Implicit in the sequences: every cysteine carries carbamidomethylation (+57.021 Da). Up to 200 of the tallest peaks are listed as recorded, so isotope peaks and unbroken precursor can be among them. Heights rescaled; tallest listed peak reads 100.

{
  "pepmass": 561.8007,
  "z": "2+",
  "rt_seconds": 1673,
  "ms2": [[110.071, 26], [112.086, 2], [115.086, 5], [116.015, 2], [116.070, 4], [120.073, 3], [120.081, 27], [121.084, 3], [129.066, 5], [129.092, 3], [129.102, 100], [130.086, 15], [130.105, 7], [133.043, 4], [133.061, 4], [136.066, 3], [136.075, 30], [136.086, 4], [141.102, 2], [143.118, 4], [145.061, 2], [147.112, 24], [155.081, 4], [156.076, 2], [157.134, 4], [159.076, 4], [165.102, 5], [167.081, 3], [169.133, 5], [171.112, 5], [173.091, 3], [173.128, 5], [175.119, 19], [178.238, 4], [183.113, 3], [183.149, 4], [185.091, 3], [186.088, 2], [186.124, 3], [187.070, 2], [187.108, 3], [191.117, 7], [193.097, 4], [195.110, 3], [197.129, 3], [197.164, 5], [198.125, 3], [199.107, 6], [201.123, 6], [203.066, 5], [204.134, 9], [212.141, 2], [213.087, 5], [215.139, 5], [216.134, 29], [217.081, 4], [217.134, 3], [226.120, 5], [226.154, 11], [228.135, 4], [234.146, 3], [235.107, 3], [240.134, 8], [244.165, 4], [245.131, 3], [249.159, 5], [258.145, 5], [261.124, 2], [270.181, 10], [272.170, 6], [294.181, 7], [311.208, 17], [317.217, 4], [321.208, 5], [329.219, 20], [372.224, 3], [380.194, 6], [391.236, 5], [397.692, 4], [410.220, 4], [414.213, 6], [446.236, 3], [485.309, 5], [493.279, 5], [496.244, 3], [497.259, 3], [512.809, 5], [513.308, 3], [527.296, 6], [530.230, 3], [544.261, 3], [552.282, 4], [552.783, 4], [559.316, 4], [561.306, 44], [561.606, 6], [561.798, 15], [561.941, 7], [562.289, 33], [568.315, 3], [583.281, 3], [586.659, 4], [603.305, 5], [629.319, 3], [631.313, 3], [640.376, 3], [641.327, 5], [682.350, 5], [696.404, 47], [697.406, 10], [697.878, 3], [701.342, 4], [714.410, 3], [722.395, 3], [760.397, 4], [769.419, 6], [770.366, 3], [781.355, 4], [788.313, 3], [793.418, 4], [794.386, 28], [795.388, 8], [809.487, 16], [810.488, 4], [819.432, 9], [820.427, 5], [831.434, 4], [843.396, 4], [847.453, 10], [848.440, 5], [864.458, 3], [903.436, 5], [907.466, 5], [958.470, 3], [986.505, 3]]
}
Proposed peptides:
1. SKLPNS(+79.97)VLGK, probability 99%
Modifications: phosphorylation on S6; Formula: C46H84N13O17P; Explained intensity: 40%; Bonds covered: 6 of 9; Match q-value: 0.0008; Neutral mass: 1121.587 Da
Interpreted peaks: 129.102: y1-H2O, 696.404: y7-H3PO4, 216.134: b2, 794.386: y7, 147.112: y1, 329.219: b3, 311.208: b3-H2O, 809.487: y8-H3PO4, 130.086: y1-NH3, 561.798: precursor^2, 697.406: y7-H3PO4+i, 270.181: int(VLG), 204.134: y2, 795.388: y7+i, 130.105: y1-H2O+i, 199.107: b2-NH3, 907.466: y8, 485.309: y5-H3PO4, 512.809: precursor-H3PO4^2, 397.692: y7^2, 810.488: y8-H3PO4+i, 317.217: y3, 186.124: y2-H2O, 583.281: y5, 187.108: y2-NH3, 958.470: b9-H2O, 198.125: b2-H2O, 513.308: precursor-H3PO4^2+i

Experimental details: Sample from Mus musculus. The sample: strain: C57; material: sensorimotor cortex homogenate; treatment: alpha-synuclein preformed fibrils; time: 3 months post-injection; extract: phosphopeptide enrichment (PolyMAC). Protease for the digest: trypsin. Data were collected with HCD fragmentation on Orbitrap Fusion Lumos.